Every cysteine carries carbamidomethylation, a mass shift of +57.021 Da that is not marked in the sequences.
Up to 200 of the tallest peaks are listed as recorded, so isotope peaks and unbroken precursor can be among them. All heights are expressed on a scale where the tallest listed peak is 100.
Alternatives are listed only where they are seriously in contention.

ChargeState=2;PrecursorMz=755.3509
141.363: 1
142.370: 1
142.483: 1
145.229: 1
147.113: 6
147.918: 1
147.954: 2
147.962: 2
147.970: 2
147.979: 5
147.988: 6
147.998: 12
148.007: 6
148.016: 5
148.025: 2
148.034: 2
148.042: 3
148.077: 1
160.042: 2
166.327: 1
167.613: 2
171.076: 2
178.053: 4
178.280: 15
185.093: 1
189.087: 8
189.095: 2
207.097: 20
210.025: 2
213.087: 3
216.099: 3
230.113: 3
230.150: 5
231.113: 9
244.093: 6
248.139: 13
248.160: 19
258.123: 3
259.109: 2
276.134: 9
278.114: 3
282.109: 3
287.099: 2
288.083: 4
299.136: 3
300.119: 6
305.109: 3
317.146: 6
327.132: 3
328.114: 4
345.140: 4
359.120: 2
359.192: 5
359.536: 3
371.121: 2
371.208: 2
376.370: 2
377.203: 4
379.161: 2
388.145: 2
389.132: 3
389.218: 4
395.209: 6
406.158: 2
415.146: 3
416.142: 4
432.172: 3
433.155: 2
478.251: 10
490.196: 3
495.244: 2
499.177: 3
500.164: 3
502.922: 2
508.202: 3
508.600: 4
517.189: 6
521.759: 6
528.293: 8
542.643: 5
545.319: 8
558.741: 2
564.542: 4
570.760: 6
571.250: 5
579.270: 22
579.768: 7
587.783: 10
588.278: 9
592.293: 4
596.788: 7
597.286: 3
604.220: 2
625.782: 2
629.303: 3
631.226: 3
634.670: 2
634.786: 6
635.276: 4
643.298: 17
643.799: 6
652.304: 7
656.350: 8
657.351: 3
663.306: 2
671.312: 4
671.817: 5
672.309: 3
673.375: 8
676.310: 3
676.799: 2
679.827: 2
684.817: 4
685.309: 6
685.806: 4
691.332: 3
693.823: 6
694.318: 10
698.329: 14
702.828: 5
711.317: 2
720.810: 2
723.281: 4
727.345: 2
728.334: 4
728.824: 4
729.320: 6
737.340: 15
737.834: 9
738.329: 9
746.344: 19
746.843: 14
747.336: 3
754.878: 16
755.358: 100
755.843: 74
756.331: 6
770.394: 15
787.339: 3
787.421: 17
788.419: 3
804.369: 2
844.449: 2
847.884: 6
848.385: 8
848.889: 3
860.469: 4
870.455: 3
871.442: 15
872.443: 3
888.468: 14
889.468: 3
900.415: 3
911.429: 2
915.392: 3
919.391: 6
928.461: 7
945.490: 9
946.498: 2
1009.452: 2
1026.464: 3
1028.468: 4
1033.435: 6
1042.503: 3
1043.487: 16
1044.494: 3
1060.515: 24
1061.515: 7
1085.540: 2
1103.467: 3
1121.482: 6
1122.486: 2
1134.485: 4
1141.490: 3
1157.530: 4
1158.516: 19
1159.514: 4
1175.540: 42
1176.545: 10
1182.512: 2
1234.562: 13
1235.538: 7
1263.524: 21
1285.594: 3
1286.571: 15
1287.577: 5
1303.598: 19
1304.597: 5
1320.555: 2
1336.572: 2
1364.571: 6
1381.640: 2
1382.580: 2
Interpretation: QFLRQNTGDDQTS
Reliability: confident, 99%
Error: +1.1 ppm
Share of listed intensity explained: 45%
Backbone bonds with an ion: 12 of 12
Order not shown by the fragments: none
Fragment matches: 207.097 y2 | 723.281 y7 | 1121.482 y10 | 1234.562 y11 | 1381.640 y12 | 276.134 b2 | 389.218 b3 | 545.319 b4 | 673.375 b5 | 787.421 b6 | 888.468 b7 | 945.490 b8 | 1060.515 b9 | 1175.540 b10 | 1303.598 b11 | 652.304 b11++ | 702.828 b12++ | 189.087 y2-H2O | 317.146 y3-H2O | 432.172 y4-H2O | 433.155 y4-NH3 | 604.220 y6-H2O | 1103.467 y10-H2O | 258.123 b2-H2O | 259.109 b2-NH3 | 371.208 b3-H2O | 528.293 b4-NH3 | 656.350 b5-NH3 | 770.394 b6-NH3 | 870.455 b7-H2O | 871.442 b7-NH3 | 928.461 b8-NH3 | 1042.503 b9-H2O | 1043.487 b9-NH3 | 521.759 b9-H2O++ | 1157.530 b10-H2O | 1158.516 b10-NH3 | 579.270 b10-H2O++ | 1285.594 b11-H2O | 1286.571 b11-NH3 | 643.298 b11-H2O++ | 693.823 b12-H2O++ | 694.318 b12-NH3++ | 248.139 a2 | 860.469 a7 | 746.344 precursor-H2O++ | 216.099 int. NT | 230.113 int. QT | 244.093 int. DQ | 288.083 int. GDD | 327.132 int. DQT-H2O | 345.140 int. DQT | 359.120 int. DDQ | 388.145 int. NTGD | 389.132 int. TGDD | 416.142 int. GDDQ | 579.768 b10-H2O++ iso1 | 643.799 b11-H2O++ iso1 | 657.351 b5-NH3 iso1 | 746.843 precursor-H2O++ iso1 | 788.419 b6 iso1 | 872.443 b7-NH3 iso1 | 889.468 b7 iso1 | 946.498 b8 iso1 | 1044.494 b9-NH3 iso1 | 1061.515 b9 iso1 | 1122.486 y10 iso1 | 1159.514 b10-NH3 iso1 | 1176.545 b10 iso1 | 1287.577 b11-NH3 iso1 | 1304.597 b11 iso1

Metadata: The study covers Homo sapiens and Mus musculus. Sample conditions: genotype: JMJD5 wild type. Proteins were subjected to digestion with trypsin. The instrument was Orbitrap Fusion Lumos, and the fragmentation method was HCD.